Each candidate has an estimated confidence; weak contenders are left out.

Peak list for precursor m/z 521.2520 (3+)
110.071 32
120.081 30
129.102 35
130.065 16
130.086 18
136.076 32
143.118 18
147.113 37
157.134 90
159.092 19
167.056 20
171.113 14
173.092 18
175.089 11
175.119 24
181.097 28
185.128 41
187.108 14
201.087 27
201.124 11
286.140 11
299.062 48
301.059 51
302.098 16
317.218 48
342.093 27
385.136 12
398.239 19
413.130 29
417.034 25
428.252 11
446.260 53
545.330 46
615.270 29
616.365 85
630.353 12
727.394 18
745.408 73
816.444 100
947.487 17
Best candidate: ALEN(+0.98)DAMAEAVEGIK
Conf.: fairly confident
Competing matches: none found
Error: +0.0 ppm
Explained intensity: 61%
Bond coverage: 9 of 14
Protein: 30S ribosomal protein S1 (Pden_3786, A1B8K8)
Position in protein: 452-466
Protein's organism: Paracoccus denitrificans
Precursor neutral mass: 1560.734 Da
Residues whose order the peaks leave open: A1-L2, E3-A6, G13-I14
Matched peaks:
ion	m/z
y1-18	129.102
y1-17	130.086
int. AV-28	143.118
y1	147.113
a2	157.134
int. AV	171.113
int. AE-28	173.092
b2	185.128
int. AE	201.087
int. VEG	286.140
int. N(+0.98)DA	302.098
y3	317.218
y4-18	428.252
y4	446.260
y5	545.330
y6	616.365
y7-18	727.394
y7	745.408
y8	816.444
y9	947.487

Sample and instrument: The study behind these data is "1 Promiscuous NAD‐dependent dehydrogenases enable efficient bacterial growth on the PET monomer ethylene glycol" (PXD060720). Organism of origin: Paracoccus denitrificans SD1. Sample conditions: material: cells. Digestion of the proteins employed trypsin. Fragmentation by HCD; spectra measured on Orbitrap Exploris 480.